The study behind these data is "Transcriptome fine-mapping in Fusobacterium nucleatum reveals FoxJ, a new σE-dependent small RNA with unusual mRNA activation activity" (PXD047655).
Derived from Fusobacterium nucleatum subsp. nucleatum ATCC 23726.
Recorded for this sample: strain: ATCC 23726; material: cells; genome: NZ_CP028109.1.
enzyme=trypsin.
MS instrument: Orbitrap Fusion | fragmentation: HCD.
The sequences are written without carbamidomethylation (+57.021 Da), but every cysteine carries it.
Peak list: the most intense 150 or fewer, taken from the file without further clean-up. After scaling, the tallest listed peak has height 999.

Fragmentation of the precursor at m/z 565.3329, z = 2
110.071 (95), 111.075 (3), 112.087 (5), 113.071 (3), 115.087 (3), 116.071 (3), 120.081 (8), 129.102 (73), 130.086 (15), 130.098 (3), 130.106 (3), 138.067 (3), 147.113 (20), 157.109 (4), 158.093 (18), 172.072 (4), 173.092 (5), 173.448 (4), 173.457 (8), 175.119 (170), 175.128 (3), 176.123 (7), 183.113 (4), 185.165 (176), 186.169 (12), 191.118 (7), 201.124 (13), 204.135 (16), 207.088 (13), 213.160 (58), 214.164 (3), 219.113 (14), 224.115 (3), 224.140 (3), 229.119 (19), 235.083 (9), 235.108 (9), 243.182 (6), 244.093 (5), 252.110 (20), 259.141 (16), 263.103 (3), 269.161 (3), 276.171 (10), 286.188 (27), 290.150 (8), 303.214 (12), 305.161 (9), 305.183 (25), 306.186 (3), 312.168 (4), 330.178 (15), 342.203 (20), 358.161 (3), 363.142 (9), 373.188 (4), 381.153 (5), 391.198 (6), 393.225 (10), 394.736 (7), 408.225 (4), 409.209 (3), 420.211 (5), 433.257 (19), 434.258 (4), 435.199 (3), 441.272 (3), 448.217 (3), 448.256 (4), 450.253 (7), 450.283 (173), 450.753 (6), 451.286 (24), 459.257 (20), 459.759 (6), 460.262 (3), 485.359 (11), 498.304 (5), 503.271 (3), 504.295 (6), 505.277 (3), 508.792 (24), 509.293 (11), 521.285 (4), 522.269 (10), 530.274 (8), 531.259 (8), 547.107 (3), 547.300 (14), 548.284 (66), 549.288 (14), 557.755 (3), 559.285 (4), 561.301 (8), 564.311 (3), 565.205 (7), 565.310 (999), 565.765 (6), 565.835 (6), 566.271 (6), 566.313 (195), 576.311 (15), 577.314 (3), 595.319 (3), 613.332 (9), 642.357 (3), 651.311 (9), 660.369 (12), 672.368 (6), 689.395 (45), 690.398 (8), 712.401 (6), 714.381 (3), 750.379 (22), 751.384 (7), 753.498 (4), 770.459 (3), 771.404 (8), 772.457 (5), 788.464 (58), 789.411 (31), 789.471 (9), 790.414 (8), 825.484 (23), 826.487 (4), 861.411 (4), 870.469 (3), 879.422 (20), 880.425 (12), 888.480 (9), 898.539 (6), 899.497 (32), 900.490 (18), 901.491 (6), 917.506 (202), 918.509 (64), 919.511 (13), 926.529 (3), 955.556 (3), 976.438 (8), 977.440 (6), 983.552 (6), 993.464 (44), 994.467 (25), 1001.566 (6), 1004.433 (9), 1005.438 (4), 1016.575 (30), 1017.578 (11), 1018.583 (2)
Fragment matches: 917.506 is y8; 185.165 is a2; 129.102 is y1-H2O; 918.509 is y8 13C; 213.160 is b2; 788.464 is y7; 689.395 is y6; 899.497 is y8-H2O; 1016.575 is y9; 305.183 is y3; 508.792 is y9²⁺; 825.484 is b7; 147.113 is y1; 459.257 is y8²⁺; 342.203 is b3; 229.119 is int. VE; 204.135 is y2; 130.086 is y1-NH3; 576.311 is y5; 201.124 is int. VE-CO; 919.511 is y8 13C2; 186.169 is a2 13C; 1017.578 is y9 13C; 509.293 is y9²⁺ 13C; 789.471 is y7 13C; 690.398 is y6 13C; 394.736 is y7²⁺; 450.253 is y8-H2O²⁺; 983.552 is b9; 672.368 is y6-NH3; 450.753 is y8-H2O²⁺ 13C; 898.539 is a8; 459.759 is y8²⁺ 13C; 420.211 is y4; 498.304 is int. EVIR; 112.087 is Imm-R-NH3; 826.487 is b7 13C; 559.285 is y5-NH3; 577.314 is y5 13C; 214.164 is b2 13C; 955.556 is a9; 130.106 is y1-H2O 13C; 441.272 is b4; 926.529 is b8; 770.459 is y7-H2O; 460.262 is y8²⁺ 13C2; 306.186 is y3 13C; 1018.583 is y9 13C2
Candidates:
  LVEVIRDTGK, probability 99%
Monoisotopic mass: 1128.6503 Da | Mass error: +0.9 ppm | Intensity explained: 31% | Bonds covered: 9 of 9 | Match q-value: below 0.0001 | Measured neutral mass: 1128.651 Da | Residues whose order the peaks leave open: none
Probably co-isolated: HNEVEEAFR [z=2] - 175.119 is y1; 252.110 is b2; 381.153 is b3; 393.225 is y3; 522.269 is y4; 651.311 is y5; 750.379 is y6; 879.422 is y7; 993.464 is y8